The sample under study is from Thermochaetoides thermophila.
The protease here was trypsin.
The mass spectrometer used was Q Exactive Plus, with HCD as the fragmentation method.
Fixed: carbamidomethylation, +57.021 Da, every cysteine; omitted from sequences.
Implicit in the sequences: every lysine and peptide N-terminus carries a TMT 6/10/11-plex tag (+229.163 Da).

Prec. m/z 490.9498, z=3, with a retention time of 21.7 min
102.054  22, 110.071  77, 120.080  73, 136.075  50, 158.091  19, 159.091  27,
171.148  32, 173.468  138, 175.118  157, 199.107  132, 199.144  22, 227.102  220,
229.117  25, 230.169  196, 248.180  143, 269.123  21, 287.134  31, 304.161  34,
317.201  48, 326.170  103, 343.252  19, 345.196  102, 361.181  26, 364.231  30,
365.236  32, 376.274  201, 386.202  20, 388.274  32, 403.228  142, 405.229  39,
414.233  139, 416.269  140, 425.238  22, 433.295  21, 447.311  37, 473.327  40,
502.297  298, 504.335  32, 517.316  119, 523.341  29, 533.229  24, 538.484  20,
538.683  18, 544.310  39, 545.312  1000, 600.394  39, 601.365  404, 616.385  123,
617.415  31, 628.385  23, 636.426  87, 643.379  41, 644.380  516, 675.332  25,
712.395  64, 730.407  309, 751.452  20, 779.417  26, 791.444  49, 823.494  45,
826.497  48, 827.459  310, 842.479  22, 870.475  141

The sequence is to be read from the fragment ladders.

The precursor ion at m/z 490.9498 carries charge 3+, so its neutral mass is 1469.828 Da.

y ladder (C-terminus first), start = water + proton (19.018):
y1 175.118: +156.100 = R
y2 304.161: +129.043 = E
y3 403.228: +99.067 = V
y4 502.297: +99.069 = V
y5 601.365: +99.068 = V
y6 730.407: +129.042 = E
y7 827.459: +97.052 = P
Intact peptide (MH+) less the final y ion: 643.38 = a stretch that the mass alone does not identify

With a proton (1.007) as the starting point, the b ladder from the N-terminus reads:
b1 317.201: +316.194 = S with the terminal +229.16
b2 416.269: +99.068 = V
b3 545.312: +129.043 = E
b4 644.380: +99.068 = V
b6 870.475: +226.095 = tentatively E + P, order unknown

Assigned peptide SVEVPEVVVER, theoretical mass 1469.829 Da.

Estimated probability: 0.99
Ion assignments: 102.054 (E immonium), 158.091 (y1-17), 171.148 (int VV-28), 175.118 (y1), 199.107 (int PE-28), 199.144 (int VV), 227.102 (int PE), 229.117 (int VE), 230.169 (whole tag), 287.134 (y2-17), 304.161 (y2), 317.201 (b1), 326.170 (int EVP), 386.202 (y3-17), 388.274 (a2), 403.228 (y3), 405.229 (y7-18^2), 414.233 (y7^2), 416.269 (b2), 425.238 (int VEVP), 502.297 (y4), 517.316 (a3), 545.312 (b3), 601.365 (y5), 616.385 (a4), 644.380 (b4), 712.395 (y6-18), 730.407 (y6), 827.459 (y7), 842.479 (a6), 870.475 (b6)